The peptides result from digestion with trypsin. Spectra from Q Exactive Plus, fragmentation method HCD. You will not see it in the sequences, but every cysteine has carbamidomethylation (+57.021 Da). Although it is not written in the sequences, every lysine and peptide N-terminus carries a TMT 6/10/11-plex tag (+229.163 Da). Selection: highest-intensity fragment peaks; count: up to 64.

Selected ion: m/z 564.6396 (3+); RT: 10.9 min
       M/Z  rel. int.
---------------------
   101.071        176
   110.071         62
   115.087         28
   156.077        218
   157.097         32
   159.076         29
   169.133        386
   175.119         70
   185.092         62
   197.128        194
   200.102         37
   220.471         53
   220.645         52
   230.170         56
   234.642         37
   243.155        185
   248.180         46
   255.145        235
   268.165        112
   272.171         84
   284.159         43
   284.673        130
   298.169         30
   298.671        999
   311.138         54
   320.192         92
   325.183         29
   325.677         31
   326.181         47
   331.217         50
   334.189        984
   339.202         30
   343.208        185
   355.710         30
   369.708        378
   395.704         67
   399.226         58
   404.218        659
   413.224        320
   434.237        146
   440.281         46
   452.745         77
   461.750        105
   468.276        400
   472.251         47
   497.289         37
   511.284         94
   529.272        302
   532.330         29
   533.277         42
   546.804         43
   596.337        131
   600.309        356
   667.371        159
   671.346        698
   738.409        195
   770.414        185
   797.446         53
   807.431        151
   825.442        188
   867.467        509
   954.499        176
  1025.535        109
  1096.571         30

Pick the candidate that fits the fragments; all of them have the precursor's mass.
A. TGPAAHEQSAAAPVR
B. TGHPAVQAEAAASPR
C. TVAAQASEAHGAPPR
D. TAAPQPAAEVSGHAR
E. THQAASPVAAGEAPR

The answer is E. b and y ions that find a matching peak: 3 for A, 3 for B, 4 for C, 2 for D and 27 for E.

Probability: 99%
Fragment annotation:
  101.071 immonium Q
  110.071 immonium H
  157.097 int. SP-28
  159.076 int. AS
  169.133 int. PV-28
  175.119 y1
  185.092 int. SP
  197.128 int. PV
  200.102 int. QA
  230.170 whole tag
  234.642 b2^2
  255.145 y2-17
  268.165 int. PVA
  272.171 y2
  284.159 int. SPV
  298.671 b3^2
  325.183 b4-18^2
  325.677 b4-17^2
  326.181 y3-17
  331.217 b1
  334.189 b4^2
  339.202 int. PVAA
  343.208 y3
  369.708 b5^2
  404.218 b6-18^2
  413.224 b6^2
  434.237 y9^2
  440.281 a2
  452.745 b7-18^2
  461.750 b7^2
  468.276 b2
  472.251 y4
  511.284 b8^2
  529.272 y5
  546.804 b9^2
  596.337 b3
  600.309 y6
  667.371 b4
  671.346 y7
  738.409 b5
  770.414 y8
  797.446 a6
  807.431 b6-18
  825.442 b6
  867.467 y9
  954.499 y10
  1025.535 y11
  1096.571 y12